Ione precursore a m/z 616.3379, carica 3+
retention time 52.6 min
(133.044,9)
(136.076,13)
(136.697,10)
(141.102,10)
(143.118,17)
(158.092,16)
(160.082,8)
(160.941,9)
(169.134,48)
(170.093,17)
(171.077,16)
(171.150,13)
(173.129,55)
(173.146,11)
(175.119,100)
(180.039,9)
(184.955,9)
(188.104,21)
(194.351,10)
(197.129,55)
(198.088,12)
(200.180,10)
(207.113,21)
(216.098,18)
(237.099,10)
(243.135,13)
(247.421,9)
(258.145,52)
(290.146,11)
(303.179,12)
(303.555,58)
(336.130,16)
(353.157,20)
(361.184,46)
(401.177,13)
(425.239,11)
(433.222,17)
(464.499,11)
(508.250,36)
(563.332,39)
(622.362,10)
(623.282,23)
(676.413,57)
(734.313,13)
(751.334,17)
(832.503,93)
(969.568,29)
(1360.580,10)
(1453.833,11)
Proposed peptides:
* (cam)-SAHPVLDTHGVIIFGAR	likely
Precursor neutral mass: 1845.992 Da
Explained peaks:
(133.044,9) "?"
(136.076,13) "?"
(136.697,10) "?"
(141.102,10) "?"
(143.118,17) "?"
(158.092,16) "y1-NH3"
(160.082,8) "?"
(160.941,9) "?"
(169.134,48) "internal PV-CO"
(170.093,17) "?"
(171.077,16) "?"
(171.150,13) "?"
(173.129,55) "?"
(173.146,11) "?"
(175.119,100) "y1"
(180.039,9) "?"
(184.955,9) "?"
(188.104,21) "a2"
(194.351,10) "?"
(197.129,55) "internal PV"
(198.088,12) "b2-H2O"
(200.180,10) "?"
(207.113,21) "?"
(216.098,18) "b2"
(237.099,10) "?"
(243.135,13) "?"
(247.421,9) "?"
(258.145,52) "?"
(290.146,11) "?"
(303.179,12) "y3"
(303.555,58) "?"
(336.130,16) "?"
(353.157,20) "b3"
(361.184,46) "?"
(401.177,13) "?"
(425.239,11) "internal PVLD"
(433.222,17) "y4-NH3"
(464.499,11) "?"
(508.250,36) "b9++"
(563.332,39) "y5"
(622.362,10) "?"
(623.282,23) "?"
(676.413,57) "y6"
(734.313,13) "?"
(751.334,17) "?"
(832.503,93) "y8"
(969.568,29) "y9"
(1360.580,10) "?"
(1453.833,11) "?"

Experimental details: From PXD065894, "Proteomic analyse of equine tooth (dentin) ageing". The sample comes from Equus caballus. Sample details: material: dentin. Proteolysis: trypsin. The mass spectrometer used for acquisition was Q Exactive HF.